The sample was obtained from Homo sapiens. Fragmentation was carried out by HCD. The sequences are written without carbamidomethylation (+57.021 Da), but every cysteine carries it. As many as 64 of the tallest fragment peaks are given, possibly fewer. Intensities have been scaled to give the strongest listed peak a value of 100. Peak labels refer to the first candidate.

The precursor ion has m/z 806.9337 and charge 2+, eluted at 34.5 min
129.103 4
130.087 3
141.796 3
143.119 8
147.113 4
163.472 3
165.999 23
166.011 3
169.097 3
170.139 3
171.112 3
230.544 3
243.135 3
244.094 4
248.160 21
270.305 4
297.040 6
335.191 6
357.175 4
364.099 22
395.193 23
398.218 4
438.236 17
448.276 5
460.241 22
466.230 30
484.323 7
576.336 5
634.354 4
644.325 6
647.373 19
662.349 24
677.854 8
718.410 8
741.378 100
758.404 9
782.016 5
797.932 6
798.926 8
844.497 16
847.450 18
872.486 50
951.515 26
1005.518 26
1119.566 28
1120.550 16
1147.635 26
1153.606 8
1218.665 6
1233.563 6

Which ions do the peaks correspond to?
[(147.113, "y1 +K"), (248.160, "y2 +T"), (460.241, "y4 +PD"), (644.325, "y6 +PS"), (741.378, "y7 +P"), (951.515, "y9 +PI"), (1147.635, "y11 +PV"), (1218.665, "y12 +A"), (758.404, "y15^2 +PAE"), (395.193, "b4"), (466.230, "b5 +A"), (662.349, "b7 +PV"), (872.486, "b9 +PI"), (129.103, "y1-18"), (130.087, "y1-17"), (438.236, "a5"), (634.354, "a7"), (844.497, "a9"), (797.932, "precursor-18^2"), (169.097, "internal PA")]

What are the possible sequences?
PPAEAPVPIPPSPDTK (secure)

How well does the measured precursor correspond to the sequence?
The deviation from the calculated m/z of 806.9327 is +1.3 ppm.